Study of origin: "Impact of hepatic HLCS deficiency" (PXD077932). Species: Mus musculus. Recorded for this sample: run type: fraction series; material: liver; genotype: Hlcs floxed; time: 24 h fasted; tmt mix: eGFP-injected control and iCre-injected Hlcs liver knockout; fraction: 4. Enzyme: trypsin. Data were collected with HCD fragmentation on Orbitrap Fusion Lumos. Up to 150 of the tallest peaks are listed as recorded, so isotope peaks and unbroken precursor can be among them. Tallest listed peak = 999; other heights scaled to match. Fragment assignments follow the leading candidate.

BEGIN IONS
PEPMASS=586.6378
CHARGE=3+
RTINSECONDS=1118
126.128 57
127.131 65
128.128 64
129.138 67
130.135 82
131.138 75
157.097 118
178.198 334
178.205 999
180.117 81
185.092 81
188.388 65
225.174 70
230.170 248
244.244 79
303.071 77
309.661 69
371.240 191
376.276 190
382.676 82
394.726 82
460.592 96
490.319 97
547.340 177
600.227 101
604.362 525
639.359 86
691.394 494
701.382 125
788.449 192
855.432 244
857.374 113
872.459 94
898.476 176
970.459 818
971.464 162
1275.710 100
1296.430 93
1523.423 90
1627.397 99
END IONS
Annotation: 970.459 b9, 604.362 y4, 691.394 y5, 230.170 whole tag, 855.432 b8, 788.449 y6, 371.240 b3, 376.276 y1, 547.340 y3, 971.464 b9 13C, 157.097 int PS-CO, 600.227 int PGNTDD, 490.319 y2, 639.359 b6, 130.135 tag reporter, 394.726 y6++, 185.092 int PS, 131.138 tag reporter, 129.138 tag reporter, 127.131 tag reporter, 128.128 tag reporter, 126.128 tag reporter
Match: ITRPGNTDDPSGGNK[TMT6plex] (secure, 99%)
Modifications: a TMT 6/10/11-plex tag on K15
Chemical formula: C69[13C]4H121N22[15N]O27
Backbone bonds with an ion: 9 of 14
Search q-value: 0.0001
Source protein: Heterogeneous nuclear ribonucleoprotein L-like (Hnrnpll, Q921F4)
Taxon: Mus musculus
Residues the ladder does not order: I1-R3, P4-N6, T7-D8